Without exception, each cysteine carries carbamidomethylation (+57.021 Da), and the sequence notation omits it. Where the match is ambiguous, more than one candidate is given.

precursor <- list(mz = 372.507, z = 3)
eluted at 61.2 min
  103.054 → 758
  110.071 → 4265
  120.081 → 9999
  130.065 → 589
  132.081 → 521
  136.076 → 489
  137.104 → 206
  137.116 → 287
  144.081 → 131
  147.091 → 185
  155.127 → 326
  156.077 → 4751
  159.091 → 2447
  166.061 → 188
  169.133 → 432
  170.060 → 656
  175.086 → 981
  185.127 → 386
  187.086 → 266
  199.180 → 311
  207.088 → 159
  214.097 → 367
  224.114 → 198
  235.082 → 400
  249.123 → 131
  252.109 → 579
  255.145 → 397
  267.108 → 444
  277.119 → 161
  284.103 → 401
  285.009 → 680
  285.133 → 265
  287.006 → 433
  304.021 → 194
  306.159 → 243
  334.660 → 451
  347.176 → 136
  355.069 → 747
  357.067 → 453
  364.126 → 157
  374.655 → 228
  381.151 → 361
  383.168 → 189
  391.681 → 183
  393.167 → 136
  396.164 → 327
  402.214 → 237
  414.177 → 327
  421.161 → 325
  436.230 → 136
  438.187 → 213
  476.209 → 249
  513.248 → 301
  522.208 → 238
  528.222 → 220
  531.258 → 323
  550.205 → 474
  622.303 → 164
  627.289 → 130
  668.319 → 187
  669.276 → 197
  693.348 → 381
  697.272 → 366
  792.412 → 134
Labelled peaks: 156.077 y1 +H; 255.145 y2 +V; 402.214 y3 +F; 531.258 y4 +E; 668.319 y5 +H; 334.660 y5++; 391.681 y6++ +N; 513.248 y4-H2O; 383.168 y6-NH3++; 476.209 y7-NH3++; 697.272 b5-NH3; 306.159 a2; 224.114 int NH-CO; 249.123 int EF-CO; 252.109 int NH; 267.108 int HE; 277.119 int EF; 381.151 int NHE; 396.164 int HEF-H2O; 414.177 int HEF; 438.187 int WNH; 528.222 int NHEF; 110.071 immonium H; 120.081 immonium F; 159.091 immonium W
Potential peptides: {"FWNHEFVH": "98%"}
Mods: none | Calculated monoisotopic mass: 1114.4985 Da | Protein match: CCR4-NOT transcription complex subunit 1 (CNOT1, A5YKK6) | Position in protein: 2337-2344 | Species: Homo sapiens | Observed mass: 1114.499 Da

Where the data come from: Organism(s): Homo sapiens. Fragmentation mode: HCD.